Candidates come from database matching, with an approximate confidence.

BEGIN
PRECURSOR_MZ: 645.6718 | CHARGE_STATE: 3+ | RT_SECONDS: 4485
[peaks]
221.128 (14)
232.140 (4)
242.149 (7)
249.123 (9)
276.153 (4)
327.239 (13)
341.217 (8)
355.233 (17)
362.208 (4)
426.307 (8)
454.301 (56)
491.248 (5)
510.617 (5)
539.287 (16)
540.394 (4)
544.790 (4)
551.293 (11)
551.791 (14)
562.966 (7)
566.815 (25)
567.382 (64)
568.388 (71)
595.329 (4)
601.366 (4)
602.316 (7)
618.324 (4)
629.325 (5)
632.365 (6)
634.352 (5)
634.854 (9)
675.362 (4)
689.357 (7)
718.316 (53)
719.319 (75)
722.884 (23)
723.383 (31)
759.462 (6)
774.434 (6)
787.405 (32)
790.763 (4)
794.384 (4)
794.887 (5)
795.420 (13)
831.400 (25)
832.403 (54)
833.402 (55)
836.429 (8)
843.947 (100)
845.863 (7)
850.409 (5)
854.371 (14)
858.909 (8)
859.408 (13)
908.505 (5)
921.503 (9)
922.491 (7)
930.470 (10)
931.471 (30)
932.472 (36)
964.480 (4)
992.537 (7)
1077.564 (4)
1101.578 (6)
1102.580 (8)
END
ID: TFLQ(deam)GIASQDILKQDEK
Reliability: low, 50%
Could also be: something else, low, 50%
Fragment matches:
- 276.153: y2
- 602.316: y10^2
- 722.884: y13^2
- 787.405: y14^2
- 843.947: y15^2
- 562.966: y15^3
- 249.123: b2
- 362.208: b3
- 491.248: b4
- 629.325: y5-H2O
- 221.128: a2
- 723.383: y13^2+i

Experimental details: Protease: trypsin. Precursors were fragmented using CID; instrument: LTQ Orbitrap Velos.